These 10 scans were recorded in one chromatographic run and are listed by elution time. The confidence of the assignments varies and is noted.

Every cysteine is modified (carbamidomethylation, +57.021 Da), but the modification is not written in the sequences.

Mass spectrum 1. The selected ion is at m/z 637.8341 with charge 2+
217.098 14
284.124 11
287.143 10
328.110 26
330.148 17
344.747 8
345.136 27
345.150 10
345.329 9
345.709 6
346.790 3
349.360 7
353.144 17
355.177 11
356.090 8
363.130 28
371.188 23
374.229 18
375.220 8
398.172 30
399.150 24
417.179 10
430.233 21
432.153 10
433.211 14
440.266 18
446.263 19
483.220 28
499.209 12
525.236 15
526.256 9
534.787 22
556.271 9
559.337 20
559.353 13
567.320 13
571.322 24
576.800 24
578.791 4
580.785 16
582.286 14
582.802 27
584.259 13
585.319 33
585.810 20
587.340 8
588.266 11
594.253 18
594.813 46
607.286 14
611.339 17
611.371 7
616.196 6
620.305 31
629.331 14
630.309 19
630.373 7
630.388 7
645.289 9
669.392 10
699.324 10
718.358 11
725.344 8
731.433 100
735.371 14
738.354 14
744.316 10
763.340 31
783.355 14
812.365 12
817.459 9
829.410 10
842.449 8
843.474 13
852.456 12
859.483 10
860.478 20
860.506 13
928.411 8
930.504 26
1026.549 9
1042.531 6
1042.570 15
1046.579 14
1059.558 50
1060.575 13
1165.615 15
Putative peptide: SQEAQTALADLK (firm)
Monoisotopic mass: 1273.6514 Da
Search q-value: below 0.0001
Order taken from the database: S1-Q2, D10-K12
Interpreted peaks:
b3-NH3: 328.110
b3: 345.136
y3: 375.220
b4-H2O: 398.172
b4-NH3: 399.150
y4: 446.263
y5: 559.353
y11-H2O²⁺: 585.319
y11-NH3²⁺: 585.810
precursor-NH3²⁺: 629.331
y6: 630.388
b6: 645.289
y7: 731.433
b8-NH3: 812.365
b8: 829.410
y8-NH3: 842.449
y8: 859.483
y10-NH3: 1042.531
y10: 1059.558

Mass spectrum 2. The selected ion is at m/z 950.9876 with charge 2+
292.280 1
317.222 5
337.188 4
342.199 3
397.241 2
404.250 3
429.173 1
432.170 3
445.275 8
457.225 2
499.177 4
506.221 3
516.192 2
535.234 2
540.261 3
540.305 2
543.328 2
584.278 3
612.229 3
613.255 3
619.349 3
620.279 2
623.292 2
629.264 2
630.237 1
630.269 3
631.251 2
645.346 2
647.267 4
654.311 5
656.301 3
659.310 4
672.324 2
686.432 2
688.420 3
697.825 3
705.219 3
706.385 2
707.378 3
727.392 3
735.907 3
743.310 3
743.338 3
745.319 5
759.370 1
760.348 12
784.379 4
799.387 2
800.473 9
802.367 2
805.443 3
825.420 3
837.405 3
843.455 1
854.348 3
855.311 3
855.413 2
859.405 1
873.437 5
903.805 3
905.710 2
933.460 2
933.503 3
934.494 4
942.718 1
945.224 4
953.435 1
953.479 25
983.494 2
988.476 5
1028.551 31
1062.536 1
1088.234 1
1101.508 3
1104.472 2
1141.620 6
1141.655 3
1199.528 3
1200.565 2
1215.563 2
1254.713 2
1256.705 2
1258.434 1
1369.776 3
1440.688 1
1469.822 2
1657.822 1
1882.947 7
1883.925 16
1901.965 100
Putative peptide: TDSQTNLINNNAGIQAVK (good)
Monoisotopic mass: 1899.9650 Da
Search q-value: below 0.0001
Order taken from the database: T1-Q4, T5-N6, A12-I14, A16-K18
Interpreted peaks:
y3: 317.222
b4: 432.170
y4: 445.275
b5-NH3: 516.192
y12-NH3²⁺: 619.349
b6-H2O: 629.264
b6-NH3: 630.237
b6: 647.267
y7: 686.432
b7-NH3: 743.310
b7: 760.348
y8: 800.473
b8-H2O: 855.413
b8: 873.437
y10: 1028.551
b10: 1101.508
y11: 1141.620
b11: 1215.563
y12: 1254.713
y14: 1469.822

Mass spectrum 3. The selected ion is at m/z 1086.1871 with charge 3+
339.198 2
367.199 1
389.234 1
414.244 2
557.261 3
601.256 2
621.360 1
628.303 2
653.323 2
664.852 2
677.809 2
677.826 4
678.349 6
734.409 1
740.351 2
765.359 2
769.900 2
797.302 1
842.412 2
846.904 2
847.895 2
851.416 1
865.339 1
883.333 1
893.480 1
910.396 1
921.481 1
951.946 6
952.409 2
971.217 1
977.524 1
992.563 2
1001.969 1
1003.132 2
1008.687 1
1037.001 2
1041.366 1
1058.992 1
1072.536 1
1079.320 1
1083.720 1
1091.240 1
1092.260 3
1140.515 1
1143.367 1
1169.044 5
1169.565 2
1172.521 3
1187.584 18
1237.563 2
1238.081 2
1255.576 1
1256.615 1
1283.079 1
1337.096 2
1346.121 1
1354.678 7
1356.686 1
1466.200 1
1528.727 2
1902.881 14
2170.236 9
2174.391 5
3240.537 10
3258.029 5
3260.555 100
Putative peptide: AAIAELQSHGYNVPNYPEDPQNDSEKEIK (tentative)
Interpreted peaks:
y3: 389.234
b12²⁺: 628.303
a9: 893.480
b9: 921.481
y16²⁺: 951.946
y9-H2O: 1072.536
y10-H2O: 1169.565
y10: 1187.584
b13: 1354.678
y13: 1528.727
y16: 1902.881

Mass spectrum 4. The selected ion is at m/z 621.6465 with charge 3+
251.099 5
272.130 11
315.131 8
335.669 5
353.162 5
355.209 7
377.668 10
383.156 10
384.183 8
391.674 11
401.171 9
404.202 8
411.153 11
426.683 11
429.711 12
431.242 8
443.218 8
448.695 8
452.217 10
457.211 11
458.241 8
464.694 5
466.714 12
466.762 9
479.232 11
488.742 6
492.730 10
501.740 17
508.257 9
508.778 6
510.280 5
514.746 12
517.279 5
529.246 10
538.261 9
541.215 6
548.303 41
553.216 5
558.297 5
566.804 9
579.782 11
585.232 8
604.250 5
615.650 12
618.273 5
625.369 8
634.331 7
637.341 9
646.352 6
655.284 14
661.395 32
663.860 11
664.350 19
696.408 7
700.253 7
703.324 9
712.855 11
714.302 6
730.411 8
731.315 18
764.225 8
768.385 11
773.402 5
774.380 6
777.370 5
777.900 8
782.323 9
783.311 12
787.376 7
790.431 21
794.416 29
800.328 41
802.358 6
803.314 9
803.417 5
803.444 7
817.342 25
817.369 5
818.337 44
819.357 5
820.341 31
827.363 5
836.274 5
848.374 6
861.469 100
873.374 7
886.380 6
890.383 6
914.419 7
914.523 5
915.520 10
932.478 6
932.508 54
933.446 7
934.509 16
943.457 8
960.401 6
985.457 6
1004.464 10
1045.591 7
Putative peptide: SQHYTNSIAAELNSSIK (firm)
Monoisotopic mass: 1861.9170 Da
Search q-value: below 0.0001
Order taken from the database: S1-H3, Y4-N6, N13-S15, I16-K17
Interpreted peaks:
b3: 353.162
y8²⁺: 431.242
b8-H2O²⁺: 457.211
y9-NH3²⁺: 458.241
y9²⁺: 466.762
b9-H2O²⁺: 492.730
b9²⁺: 501.740
y5: 548.303
y11-NH3²⁺: 558.297
y11²⁺: 566.804
precursor-H2O³⁺: 615.650
y6: 661.395
b6: 731.315
y7-NH3: 773.402
y7: 790.431
b7-H2O: 800.328
b15²⁺: 802.358
b7: 818.337
y8: 861.469
b8-NH3: 914.419
y9: 932.508
b9-NH3: 985.457
y10: 1045.591

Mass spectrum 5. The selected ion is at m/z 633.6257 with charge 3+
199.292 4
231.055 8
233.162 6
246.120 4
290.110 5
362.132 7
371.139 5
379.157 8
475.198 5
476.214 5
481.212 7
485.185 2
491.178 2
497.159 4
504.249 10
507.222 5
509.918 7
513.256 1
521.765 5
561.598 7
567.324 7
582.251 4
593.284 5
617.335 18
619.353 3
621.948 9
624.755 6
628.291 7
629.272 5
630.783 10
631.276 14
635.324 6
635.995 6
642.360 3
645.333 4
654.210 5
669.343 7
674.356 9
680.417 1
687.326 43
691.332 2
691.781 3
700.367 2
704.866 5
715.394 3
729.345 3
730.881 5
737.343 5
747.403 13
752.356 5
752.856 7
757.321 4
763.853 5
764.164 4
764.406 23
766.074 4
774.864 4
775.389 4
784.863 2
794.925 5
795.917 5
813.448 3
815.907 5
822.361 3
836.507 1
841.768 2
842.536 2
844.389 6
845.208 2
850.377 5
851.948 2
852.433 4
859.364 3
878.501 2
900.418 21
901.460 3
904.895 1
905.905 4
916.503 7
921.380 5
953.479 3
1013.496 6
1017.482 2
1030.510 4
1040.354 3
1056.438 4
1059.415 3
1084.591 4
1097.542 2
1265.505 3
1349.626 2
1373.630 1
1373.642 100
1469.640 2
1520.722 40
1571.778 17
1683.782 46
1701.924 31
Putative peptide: TNYFIDDEHFINQSR (firm)
Monoisotopic mass: 1897.8595 Da
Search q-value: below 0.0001
Order taken from the database: T1-N2, N12-R15
Interpreted peaks:
b3-NH3: 362.132
b3: 379.157
int. DDEH: 497.159
y4: 504.249
y5: 617.335
y10²⁺: 630.783
y11²⁺: 687.326
y12-NH3²⁺: 752.356
y12-NH3²⁺ M+1: 752.856
y6: 764.406
y7: 901.460
y8-NH3: 1013.496
y8: 1030.510
b10-NH3: 1265.505
y11: 1373.642
y12: 1520.722
y13: 1683.782

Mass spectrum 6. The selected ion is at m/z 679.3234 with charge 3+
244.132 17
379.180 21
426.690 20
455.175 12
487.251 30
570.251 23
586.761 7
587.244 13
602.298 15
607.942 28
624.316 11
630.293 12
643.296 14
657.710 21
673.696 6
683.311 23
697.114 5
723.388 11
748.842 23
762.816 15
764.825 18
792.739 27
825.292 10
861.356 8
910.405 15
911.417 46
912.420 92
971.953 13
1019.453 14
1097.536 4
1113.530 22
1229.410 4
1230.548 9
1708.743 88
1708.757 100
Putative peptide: TILPDMHDNDFLHPNEK (good)
Monoisotopic mass: 2034.9469 Da
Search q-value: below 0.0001
Order taken from the database: T1-I2, P4-D5, H7-D8, N9-L12, P14-K17
Interpreted peaks:
y4²⁺: 244.132
y4: 487.251
y14³⁺: 570.251
y5: 624.316
y11²⁺: 683.311
y12²⁺: 748.842
y15²⁺: 911.417
b9-H2O: 1019.453
y9: 1113.530
y14: 1708.743

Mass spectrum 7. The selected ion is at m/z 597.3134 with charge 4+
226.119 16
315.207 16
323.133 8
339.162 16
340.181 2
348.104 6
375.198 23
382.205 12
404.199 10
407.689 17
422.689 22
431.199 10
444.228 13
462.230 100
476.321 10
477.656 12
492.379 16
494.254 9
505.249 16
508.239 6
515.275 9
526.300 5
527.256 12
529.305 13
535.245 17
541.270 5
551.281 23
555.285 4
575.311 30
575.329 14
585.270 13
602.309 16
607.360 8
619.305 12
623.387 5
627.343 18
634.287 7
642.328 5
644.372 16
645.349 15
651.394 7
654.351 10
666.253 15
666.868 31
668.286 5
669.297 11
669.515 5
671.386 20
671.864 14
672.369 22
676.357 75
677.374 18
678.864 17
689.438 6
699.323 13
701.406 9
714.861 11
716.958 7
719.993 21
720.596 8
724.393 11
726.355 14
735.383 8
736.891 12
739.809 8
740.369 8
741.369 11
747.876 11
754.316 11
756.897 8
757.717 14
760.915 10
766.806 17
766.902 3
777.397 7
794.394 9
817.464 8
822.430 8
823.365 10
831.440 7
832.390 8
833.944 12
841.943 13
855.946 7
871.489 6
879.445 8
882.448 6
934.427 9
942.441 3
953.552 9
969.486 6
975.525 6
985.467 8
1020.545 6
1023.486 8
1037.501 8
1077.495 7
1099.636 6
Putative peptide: NKNSIISLHPDINTYTISEAR (tentative); else NKNSILSLHPDINTYTISEAR (tentative)
The sequence fits with Ile and with Leu.
Interpreted peaks (best match):
b2-NH3: 226.119
y3: 375.198
y4: 462.230
y5: 575.311
b12²⁺: 666.868
y6: 676.357
b15²⁺: 855.946
y9-NH3: 1037.501

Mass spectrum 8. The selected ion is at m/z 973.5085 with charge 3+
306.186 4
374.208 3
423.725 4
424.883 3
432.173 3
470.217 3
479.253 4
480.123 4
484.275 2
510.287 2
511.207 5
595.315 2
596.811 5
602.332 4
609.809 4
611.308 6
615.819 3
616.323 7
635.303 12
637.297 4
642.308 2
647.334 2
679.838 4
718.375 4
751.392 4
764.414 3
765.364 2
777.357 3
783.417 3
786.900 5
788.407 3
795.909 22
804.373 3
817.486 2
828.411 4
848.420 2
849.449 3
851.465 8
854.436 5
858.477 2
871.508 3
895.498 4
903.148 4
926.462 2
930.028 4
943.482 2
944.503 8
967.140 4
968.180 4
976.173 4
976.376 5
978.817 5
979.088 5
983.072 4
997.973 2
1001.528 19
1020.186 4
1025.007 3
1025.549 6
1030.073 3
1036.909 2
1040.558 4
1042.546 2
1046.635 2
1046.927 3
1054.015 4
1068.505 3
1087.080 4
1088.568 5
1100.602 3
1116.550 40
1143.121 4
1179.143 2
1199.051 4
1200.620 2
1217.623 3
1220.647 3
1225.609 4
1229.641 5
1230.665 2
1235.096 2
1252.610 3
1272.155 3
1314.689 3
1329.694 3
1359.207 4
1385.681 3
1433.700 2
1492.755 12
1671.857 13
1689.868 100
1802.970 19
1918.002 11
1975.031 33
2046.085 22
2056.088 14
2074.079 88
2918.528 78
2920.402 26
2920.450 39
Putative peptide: VRGTTSITGTNEPLYVIDGVPISGDATGK (good)
Monoisotopic mass: 2917.5033 Da
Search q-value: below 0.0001
Order taken from the database: V1-S6, I7-N11, L14-Y15, P21-I22, S23-D25, A26-K29
Interpreted peaks:
int. PLY: 374.208
b10-NH3²⁺: 479.253
b6: 602.332
y7: 635.303
b15-H2O²⁺: 786.900
b15²⁺: 795.909
y9-NH3: 828.411
y17²⁺: 851.465
y10: 944.503
y11: 1001.528
b11: 1088.568
y12: 1116.550
b12: 1217.623
y13: 1229.641
b25²⁺: 1272.155
b13: 1314.689
b16-H2O: 1671.857
b16: 1689.868
b17: 1802.970
b18: 1918.002
b19: 1975.031
a20: 2046.085
b20-H2O: 2056.088
b20: 2074.079
precursor: 2918.528

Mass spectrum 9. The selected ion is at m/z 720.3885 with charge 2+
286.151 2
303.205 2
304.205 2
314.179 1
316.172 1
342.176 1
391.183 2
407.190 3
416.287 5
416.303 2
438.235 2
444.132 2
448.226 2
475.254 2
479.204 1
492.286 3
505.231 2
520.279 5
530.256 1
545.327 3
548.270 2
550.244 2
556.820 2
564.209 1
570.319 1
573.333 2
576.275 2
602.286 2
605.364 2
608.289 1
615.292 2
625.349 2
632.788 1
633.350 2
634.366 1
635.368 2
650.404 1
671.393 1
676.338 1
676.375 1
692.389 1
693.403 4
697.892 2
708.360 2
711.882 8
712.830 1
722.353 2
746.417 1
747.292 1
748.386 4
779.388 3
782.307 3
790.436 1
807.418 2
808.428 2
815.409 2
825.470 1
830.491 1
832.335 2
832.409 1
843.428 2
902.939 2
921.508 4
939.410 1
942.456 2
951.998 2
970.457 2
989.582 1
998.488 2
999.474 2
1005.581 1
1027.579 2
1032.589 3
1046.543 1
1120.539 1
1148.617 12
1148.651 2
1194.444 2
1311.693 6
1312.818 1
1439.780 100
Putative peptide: KYDIIDFELGVK (firm)
Monoisotopic mass: 1438.7708 Da
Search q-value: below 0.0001
Order taken from the database: G10-K12
Interpreted peaks:
y3: 303.205
b3: 407.190
y4: 416.287
b7²⁺: 448.226
int. IDFE: 505.231
b4: 520.279
y5: 545.327
a5: 605.364
b5: 633.350
y6: 692.389
precursor-NH3²⁺: 711.882
b6: 748.386
y7: 807.418
b9-NH3: 1120.539
y10: 1148.617
y11: 1311.693
precursor: 1439.780

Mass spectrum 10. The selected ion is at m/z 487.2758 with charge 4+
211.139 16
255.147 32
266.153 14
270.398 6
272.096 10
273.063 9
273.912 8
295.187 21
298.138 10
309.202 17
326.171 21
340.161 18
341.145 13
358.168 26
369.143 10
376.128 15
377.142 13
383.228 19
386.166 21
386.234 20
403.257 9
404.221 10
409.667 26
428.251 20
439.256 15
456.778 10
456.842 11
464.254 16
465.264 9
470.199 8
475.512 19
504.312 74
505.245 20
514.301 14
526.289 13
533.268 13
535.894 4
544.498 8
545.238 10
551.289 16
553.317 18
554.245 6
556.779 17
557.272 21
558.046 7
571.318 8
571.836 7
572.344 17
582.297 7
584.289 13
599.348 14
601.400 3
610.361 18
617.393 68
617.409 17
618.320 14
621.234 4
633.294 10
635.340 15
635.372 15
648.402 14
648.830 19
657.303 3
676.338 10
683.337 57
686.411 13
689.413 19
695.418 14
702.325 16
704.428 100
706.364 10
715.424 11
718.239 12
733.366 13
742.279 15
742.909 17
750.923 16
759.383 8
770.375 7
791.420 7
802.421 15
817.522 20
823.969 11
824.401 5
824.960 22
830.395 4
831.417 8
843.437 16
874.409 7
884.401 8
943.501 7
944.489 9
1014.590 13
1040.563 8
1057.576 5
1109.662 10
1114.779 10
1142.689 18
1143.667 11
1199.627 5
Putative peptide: WLFDNKPLDISLTQKK (good)
Monoisotopic mass: 1945.0673 Da
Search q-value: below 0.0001
Order taken from the database: W1-L2, F3-K6, P7-D9, T13-K16
Interpreted peaks:
y5²⁺: 309.202
int. PLD: 326.171
int. DNK: 358.168
int. FDN: 377.142
y3-NH3: 386.234
int. PLDI: 439.256
y4: 504.312
y9-H2O²⁺: 514.301
int. PLDIS: 526.289
b9-NH3²⁺: 556.779
y10²⁺: 571.836
y5: 617.393
y6-H2O: 686.411
y6: 704.428
y7: 817.522
y14²⁺: 823.969
y10: 1142.689

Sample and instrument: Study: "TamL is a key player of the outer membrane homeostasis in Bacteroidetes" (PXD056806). Sample: Flavobacterium johnsoniae. The digestion used trypsin. Mass spectrometer used: timsTOF Pro.